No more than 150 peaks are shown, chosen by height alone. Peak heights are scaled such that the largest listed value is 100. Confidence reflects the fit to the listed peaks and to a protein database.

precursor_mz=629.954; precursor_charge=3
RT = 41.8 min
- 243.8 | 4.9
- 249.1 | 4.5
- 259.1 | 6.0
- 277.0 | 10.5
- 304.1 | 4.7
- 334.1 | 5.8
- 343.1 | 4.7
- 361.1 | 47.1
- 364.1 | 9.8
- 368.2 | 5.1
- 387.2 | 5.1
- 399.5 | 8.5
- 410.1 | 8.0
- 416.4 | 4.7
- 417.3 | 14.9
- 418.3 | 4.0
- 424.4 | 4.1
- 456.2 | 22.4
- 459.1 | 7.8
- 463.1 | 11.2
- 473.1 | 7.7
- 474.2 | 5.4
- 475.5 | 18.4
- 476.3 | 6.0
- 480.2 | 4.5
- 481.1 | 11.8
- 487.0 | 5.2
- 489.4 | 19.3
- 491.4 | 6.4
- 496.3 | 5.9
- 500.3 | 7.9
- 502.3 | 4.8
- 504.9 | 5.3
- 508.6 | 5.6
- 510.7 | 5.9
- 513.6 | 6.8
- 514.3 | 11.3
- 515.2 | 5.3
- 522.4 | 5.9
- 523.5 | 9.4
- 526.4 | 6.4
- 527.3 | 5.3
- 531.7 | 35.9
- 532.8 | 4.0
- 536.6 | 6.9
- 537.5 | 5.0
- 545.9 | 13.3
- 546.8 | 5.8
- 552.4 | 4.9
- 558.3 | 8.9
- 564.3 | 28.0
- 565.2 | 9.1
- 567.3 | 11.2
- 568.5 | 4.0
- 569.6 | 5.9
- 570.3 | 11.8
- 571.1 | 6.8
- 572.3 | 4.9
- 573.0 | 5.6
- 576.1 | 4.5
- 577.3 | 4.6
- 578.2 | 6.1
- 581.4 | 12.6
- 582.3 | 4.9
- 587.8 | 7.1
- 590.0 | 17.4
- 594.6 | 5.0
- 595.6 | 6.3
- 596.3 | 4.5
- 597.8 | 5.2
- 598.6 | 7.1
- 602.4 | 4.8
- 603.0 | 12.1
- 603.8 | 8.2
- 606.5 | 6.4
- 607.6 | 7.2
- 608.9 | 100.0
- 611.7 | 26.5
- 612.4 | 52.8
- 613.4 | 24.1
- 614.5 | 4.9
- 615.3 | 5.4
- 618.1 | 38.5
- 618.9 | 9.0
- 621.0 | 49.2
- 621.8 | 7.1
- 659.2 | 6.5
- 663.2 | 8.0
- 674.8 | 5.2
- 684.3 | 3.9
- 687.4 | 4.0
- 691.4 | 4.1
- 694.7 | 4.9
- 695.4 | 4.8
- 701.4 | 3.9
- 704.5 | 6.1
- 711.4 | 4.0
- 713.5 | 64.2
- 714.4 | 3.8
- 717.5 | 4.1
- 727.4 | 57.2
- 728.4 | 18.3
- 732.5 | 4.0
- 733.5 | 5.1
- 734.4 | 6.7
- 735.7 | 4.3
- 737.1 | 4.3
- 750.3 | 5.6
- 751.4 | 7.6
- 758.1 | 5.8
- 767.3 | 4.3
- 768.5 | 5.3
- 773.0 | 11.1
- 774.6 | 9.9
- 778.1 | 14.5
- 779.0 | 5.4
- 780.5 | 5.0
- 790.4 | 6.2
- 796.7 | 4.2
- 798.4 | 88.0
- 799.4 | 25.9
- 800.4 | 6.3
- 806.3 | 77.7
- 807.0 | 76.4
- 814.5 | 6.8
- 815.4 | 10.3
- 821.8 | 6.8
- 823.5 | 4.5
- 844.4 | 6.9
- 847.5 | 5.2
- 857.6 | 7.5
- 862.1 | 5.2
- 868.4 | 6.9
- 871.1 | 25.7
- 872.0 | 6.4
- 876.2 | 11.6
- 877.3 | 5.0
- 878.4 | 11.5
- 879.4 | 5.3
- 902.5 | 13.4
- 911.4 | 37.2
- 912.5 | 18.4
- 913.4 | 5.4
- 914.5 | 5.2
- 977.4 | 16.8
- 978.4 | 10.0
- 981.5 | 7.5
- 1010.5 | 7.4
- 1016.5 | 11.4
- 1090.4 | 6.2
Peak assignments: y6 798.4; y14^2 806.3; y5 727.4; y7 911.4; y4 564.3; y6 13C 799.4; y15^2 871.1; y7^2 456.2; b9^2 489.4; y7 13C 912.5; y5 13C 728.4; b9 977.4; y3 417.3; y13^2 778.1; b10^2 545.9; b11^2 581.4; b8 878.4; b2 277.0; b9 13C 978.4; y4 13C 565.2; y8 1010.5; b10 1090.4; b3 334.1; b8 13C 879.4; a2 249.1; y3 13C 418.3
What it could be:
#1 M(ox)EGGTDDRVIAYM(ox)IER (good, 90%)
Mods: oxidation on M1 and oxidation on M13
Chemical formula: C77H126N22O29S2
Monoisotopic mass: 1886.8502 Da
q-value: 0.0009
Measured neutral mass: 1886.840 Da
Order not fixed by the main ion series: G4-R8, I14-R16

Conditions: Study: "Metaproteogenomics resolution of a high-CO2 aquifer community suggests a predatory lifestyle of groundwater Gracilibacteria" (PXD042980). The sample: organism: groundwater microbial community; material: filtered groundwater biomass; setting: high-CO2 cold-water geyser groundwater; extract: SDS protein extract, in-gel tryptic digest. The protease here was trypsin. Run on LTQ Orbitrap Elite, fragmented with CID. Fragments were measured at unit resolution, so match them within 0.5 m/z.